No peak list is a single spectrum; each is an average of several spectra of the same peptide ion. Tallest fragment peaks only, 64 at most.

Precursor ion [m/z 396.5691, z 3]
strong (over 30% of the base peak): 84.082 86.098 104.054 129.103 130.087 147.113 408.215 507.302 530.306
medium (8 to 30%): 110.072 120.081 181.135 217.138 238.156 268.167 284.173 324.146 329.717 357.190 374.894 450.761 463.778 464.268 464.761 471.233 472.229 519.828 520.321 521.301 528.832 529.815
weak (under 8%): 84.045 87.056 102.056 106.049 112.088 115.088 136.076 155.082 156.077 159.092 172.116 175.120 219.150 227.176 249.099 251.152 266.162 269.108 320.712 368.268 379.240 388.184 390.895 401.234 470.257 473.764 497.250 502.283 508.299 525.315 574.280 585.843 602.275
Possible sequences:
1. MIREERLLK (very high)
Molecular formula: C51H94N16O14S; Calculated monoisotopic mass: 1186.6856 Da; Matched intensity: 60%; Bond coverage: 6 of 8; Taxon: Escherichia coli
Fragment ions: [(84.05, "Imm-E-H2O"), (84.08, "Imm-K-NH3"), (86.10, "Imm-L/I"), (102.06, "Imm-E"), (104.05, "Imm-M"), (112.09, "Imm-R-NH3"), (129.10, "y1-H2O"), (130.09, "y1-NH3"), (147.11, "y1"), (217.14, "a2"), (227.18, "int. LL"), (320.71, "y5-H2O++"), (329.72, "y5++"), (390.90, "precursor-NH3+++"), (401.23, "b3"), (408.22, "b6++"), (463.78, "y7-NH3++"), (464.76, "b7++"), (519.83, "y8-H2O++"), (520.32, "y8-NH3++"), (521.30, "b8++"), (528.83, "y8++")]

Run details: The sample is from Escherichia coli. Precursors were fragmented using HCD.